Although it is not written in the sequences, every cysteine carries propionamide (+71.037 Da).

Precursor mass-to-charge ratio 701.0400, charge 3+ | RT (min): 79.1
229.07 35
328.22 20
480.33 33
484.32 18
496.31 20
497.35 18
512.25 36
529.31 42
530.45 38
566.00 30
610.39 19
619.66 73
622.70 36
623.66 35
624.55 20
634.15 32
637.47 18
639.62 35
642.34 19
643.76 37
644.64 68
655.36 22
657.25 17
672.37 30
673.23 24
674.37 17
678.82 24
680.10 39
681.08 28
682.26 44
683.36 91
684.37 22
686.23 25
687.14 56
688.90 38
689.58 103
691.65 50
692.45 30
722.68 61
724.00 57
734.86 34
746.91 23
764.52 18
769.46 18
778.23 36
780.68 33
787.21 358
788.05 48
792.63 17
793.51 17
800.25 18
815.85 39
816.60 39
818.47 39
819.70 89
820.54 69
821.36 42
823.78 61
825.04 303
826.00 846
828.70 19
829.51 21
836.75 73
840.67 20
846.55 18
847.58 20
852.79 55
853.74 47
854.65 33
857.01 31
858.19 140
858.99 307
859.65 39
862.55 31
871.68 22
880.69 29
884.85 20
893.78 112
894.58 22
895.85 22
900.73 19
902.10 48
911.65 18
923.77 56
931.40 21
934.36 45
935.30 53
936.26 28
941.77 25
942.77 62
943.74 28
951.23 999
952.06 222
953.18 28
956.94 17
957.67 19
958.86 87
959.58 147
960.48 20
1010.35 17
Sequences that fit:
- SIDNVEAEIAKLEDAVAVSK - firm, 99%
Precursor error: +1.5 ppm | Share of listed intensity explained: 27% | Neutral mass: 2100.098 Da | Residues whose order the peaks leave open: S1-I2, N4-V5, E6-E8, I9-L12, D14-K20
Identified fragments:
951.23 → y_18++
787.21 → y_15++
858.19 → b_8
893.78 → y_17++
689.58 → y_7
529.31 → b_5
818.47 → y_8

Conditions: Sample source (organism): Clostridioides difficile 630. Sample conditions: strain: 630Δerm; material: cells; extract: cytosolic protein fraction; medium: brain heart infusion (BHI) complex medium; time: late exponential phase; internal standard: 15N-labelled cells grown on 15N-CDCM. The digesting enzyme was trypsin. MS instrument: LTQ Orbitrap Velos | fragmentation: CID. Fragment m/z values are accurate only to about 0.5.